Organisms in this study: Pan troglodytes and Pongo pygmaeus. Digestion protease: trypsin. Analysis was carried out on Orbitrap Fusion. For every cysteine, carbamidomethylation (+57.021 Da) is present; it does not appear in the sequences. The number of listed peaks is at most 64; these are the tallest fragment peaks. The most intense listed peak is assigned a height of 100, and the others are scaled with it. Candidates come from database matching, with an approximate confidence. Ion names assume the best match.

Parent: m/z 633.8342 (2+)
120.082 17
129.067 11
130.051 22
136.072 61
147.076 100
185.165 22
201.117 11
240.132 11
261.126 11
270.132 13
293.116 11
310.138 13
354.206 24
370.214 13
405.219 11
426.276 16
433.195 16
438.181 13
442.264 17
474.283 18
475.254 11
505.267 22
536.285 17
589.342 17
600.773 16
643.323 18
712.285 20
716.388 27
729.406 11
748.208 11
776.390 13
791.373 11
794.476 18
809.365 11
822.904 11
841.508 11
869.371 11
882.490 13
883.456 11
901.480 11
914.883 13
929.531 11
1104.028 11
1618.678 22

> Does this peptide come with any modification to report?
Modifications to report: none.

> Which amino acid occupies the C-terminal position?
Q (glutamine).

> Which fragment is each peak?
147.076 → y1+
310.138 → y2+
261.126 → b2+
475.254 → b4+
716.388 → b6+
130.051 → y1-NH3+
293.116 → y2-NH3+

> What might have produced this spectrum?
YPTILQLAGYQ (high, 99%)